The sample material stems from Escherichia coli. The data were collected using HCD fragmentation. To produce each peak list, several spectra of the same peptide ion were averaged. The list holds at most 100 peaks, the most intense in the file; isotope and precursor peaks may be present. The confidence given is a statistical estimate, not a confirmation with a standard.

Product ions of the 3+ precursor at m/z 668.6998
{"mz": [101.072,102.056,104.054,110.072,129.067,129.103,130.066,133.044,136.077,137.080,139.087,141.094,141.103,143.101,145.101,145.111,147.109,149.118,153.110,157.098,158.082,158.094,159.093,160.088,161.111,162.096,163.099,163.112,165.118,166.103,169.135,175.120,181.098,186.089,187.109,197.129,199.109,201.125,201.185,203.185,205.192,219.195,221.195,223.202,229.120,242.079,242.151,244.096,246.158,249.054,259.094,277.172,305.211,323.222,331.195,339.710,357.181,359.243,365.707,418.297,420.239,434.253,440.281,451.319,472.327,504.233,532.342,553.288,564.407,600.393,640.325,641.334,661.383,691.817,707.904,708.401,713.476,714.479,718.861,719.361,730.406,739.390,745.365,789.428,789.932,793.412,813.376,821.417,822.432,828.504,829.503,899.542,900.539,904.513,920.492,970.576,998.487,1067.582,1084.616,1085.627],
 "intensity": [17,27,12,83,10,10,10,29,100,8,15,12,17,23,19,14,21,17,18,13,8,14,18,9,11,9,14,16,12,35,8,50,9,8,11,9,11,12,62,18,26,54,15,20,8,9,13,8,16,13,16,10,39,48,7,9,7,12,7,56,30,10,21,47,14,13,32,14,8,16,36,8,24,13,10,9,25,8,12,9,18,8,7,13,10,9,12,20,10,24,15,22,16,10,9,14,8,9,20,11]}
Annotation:
175.120	y1
246.158	y2
359.243	y3
472.327	y4
600.393	y5
713.476	y6
828.504	y7
899.542	y8
970.576	y9
1084.616	y10
418.297	b1
532.342	b2
661.383	b3
821.417	b4
920.492	b5
158.094	y1-NH3
1067.582	y10-NH3
357.181	int(DLQ)
101.072	immonium Q
102.056	immonium E
133.044	immonium C(cam)
305.211	intact tag
714.479	y6 13C
822.432	b4 13C
829.503	y7 13C
900.539	y8 13C
1085.627	y10 13C
Candidate: (+304.21)-INEC(+57.02)VNAADLQLLAR - 0.99
Elemental formula: C78[13C]7H146N25[15N]O27S | Theoretical neutral mass: 2003.0777 Da | Intensity explained: 30% | Bonds covered: 14 of 14 | Protein match: Succinyl-diaminopimelate desuccinylase (dapE, P0AED7) | Order not shown by the fragments: none